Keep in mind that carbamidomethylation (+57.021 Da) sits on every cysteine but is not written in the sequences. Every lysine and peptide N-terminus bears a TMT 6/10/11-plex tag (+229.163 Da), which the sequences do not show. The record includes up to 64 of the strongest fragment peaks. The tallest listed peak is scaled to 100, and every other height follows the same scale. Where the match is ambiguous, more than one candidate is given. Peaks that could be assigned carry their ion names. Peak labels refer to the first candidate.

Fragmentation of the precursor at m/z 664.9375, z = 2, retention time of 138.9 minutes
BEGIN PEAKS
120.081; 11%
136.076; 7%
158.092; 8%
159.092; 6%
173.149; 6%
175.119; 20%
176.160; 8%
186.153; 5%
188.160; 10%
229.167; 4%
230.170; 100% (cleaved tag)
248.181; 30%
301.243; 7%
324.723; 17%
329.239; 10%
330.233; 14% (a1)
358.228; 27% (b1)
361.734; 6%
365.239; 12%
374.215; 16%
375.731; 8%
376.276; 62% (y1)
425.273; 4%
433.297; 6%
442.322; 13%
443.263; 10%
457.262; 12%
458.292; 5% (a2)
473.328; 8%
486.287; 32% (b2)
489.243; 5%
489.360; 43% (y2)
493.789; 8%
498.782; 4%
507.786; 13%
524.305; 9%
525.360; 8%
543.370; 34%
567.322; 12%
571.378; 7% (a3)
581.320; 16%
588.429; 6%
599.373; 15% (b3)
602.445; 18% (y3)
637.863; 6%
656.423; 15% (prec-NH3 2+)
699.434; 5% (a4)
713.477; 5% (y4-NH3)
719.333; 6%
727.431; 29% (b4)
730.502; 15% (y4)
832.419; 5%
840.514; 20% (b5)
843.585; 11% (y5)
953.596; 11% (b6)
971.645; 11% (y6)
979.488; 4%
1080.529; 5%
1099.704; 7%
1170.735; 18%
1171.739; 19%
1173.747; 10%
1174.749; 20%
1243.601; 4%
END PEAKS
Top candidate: QQLQLLK (99%)
Formula: C55[13C]8H111N13[15N]2O15; Calculated mass: 1327.8593 Da; Mass error: +0.9 ppm; Matched intensity: 49%; Protein: Calcium-dependent secretion activator 2 (CADPS2, Q86UW7); Residues: 117-123; Order not fixed by the main ion series: none

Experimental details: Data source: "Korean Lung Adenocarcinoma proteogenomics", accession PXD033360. Source organism: Homo sapiens. Sample conditions: material: lung tissue; clinical group: never-smoker lung adenocarcinoma without EGFR or ALK alteration; extract: tryptic peptides, high-pH reversed-phase fraction, global proteome; fraction: 19. Proteolysis: trypsin. Fragmentation by HCD; spectra measured on Q Exactive.